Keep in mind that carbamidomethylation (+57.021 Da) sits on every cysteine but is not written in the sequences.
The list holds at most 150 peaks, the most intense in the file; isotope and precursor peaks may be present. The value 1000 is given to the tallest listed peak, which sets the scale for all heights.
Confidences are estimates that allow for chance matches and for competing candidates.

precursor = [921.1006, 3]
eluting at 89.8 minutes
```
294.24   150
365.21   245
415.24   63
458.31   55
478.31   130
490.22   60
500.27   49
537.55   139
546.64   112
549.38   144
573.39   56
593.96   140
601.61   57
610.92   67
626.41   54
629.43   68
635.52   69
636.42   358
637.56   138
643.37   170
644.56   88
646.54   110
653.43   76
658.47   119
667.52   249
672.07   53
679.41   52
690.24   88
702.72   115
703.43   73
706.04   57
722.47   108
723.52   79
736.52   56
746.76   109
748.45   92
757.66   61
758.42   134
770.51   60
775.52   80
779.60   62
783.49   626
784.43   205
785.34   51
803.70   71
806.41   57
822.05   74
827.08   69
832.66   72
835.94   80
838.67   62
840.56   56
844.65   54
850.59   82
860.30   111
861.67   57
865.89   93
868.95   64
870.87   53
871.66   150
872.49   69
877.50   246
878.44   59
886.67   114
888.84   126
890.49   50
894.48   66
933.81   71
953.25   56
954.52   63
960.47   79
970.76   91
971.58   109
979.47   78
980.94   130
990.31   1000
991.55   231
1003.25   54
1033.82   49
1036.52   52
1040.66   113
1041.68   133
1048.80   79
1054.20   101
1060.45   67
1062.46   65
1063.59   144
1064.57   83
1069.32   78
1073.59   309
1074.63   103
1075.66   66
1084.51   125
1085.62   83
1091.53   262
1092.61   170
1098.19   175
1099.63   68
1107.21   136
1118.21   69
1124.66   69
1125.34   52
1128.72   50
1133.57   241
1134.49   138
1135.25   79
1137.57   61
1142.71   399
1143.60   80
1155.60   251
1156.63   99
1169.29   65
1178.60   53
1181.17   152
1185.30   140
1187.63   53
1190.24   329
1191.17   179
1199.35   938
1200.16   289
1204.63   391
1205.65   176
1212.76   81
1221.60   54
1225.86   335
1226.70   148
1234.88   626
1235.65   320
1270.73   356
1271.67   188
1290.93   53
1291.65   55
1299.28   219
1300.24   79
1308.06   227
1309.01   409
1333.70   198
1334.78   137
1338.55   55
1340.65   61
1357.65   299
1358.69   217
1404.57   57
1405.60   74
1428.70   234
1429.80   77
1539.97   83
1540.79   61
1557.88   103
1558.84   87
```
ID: AFRDEEEITIEASDDQEFSALAFK
Estimated probability: 99%
Modifications: none | Chemical formula: C121H181N29O45 | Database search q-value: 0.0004 | Protein match: Elongation factor G (fusA, Q601W8) | Taxon: Mesomycoplasma hyopneumoniae | Observed mass: 2760.280 Da
Peaks accounted for: y2 at 294.24, y3 at 365.21, y4 at 478.31, y5 at 549.38, y6 at 636.42, y7 at 783.49, y9 at 1040.66, y10 at 1155.60, y11 at 1270.73, y12 at 1357.65, y12(2+) at 679.41, y13 at 1428.70, y14 at 1557.88, y15(2+) at 835.94, y16(2+) at 886.67, b4 at 490.22, b6 at 748.45, b9 at 1091.53, b10 at 1204.63, b11 at 1333.70, b11(2+) at 667.52, b17(2+) at 990.31, b19(2+) at 1107.21, b20(2+) at 1142.71, b21(2+) at 1199.35, b22(2+) at 1234.88, b23(2+) at 1308.06, y8-H2O at 894.48, y10-H2O at 1137.57, y12-NH3 at 1340.65, b9-H2O at 1073.59, b10-NH3 at 1187.63, b17-H2O(2+) at 980.94, b19-H2O(2+) at 1098.19, b20-H2O(2+) at 1133.57, b21-H2O(2+) at 1190.24, b22-H2O(2+) at 1225.86, b23-H2O(2+) at 1299.28, b7 or y16-H2O(2+) at 877.50, y6 isotope at 637.56, y7 isotope at 784.43, b9-H2O isotope at 1074.63, b9 isotope at 1092.61, y10 isotope at 1156.63, b10 isotope at 1205.65, y11 isotope at 1271.67, b11 isotope at 1334.78, y12 isotope at 1358.69, y13 isotope at 1429.80, y14 isotope at 1558.84

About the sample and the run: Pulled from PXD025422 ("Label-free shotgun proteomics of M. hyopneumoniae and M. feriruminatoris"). The study's record names Mesomycoplasma hyopneumoniae 232 and Mycoplasma feriruminatoris. Conditions of this sample: strain: 232; material: cells; medium: Hayflick medium without glucose with 0.5% sodium pyruvate; time: 48 h growth. The proteins underwent trypsin digestion. Note that the data were acquired on LTQ Orbitrap Velos with CID fragmentation. Fragment tolerance: 0.5 m/z.